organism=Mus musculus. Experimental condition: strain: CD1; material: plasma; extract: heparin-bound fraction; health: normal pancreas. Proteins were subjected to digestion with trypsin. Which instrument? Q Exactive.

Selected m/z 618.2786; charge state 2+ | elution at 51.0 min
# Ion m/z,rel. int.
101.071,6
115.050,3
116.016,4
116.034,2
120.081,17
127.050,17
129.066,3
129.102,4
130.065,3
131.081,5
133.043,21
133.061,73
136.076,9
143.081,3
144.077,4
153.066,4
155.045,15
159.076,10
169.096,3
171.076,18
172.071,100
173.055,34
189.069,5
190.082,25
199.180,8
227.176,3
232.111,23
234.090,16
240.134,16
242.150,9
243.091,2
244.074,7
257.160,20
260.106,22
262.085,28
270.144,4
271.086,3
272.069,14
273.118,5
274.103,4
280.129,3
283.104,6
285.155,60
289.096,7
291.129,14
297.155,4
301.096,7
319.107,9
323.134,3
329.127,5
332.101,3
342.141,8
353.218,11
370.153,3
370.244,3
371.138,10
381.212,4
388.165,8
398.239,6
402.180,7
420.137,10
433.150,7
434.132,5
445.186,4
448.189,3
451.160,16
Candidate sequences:
* GNLLQC(cam)VC(cam)TGN [almost certain]
Molecular formula: C48H82N16O18S2 | Monoisotopic mass: 1234.5434 Da | Mass error: -0.6 ppm | Protein match: Fibronectin (Fn1, P11276) | Neutral mass: 1234.543 Da | Residues the ladder does not order: G1-N2, Q5-V7
Ion assignments:
imm. Q: 101.071
y1-H2O+: 115.050
y1-NH3+: 116.034
internal-TG-CO: 131.081
imm. C(cam): 133.043
y1+: 133.061
a2+: 144.077
b2-NH3+: 155.045
internal-TG: 159.076
b2+: 172.071
y2-NH3+: 173.055
y2+: 190.082
internal-LL-CO: 199.180
internal-LL: 227.176
internal-C(cam)V-CO: 232.111
internal-C(cam)T-CO: 234.090
internal-LQ: 242.150
internal-C(cam)T-H2O: 244.074
a3+: 257.160
internal-C(cam)V: 260.106
internal-C(cam)T: 262.085
y3-H2O+: 273.118
y3-NH3+: 274.103
b3+: 285.155
internal-QC(cam): 289.096
y3+: 291.129
internal-C(cam)TG-H2O: 301.096
internal-C(cam)TG: 319.107
a4+: 370.244
b4-NH3+: 381.212
internal-QC(cam)V: 388.165
b4+: 398.239
internal-LQC(cam): 402.180
internal-C(cam)VC(cam): 420.137
y4-H2O+: 433.150
y4-NH3+: 434.132
y4+: 451.160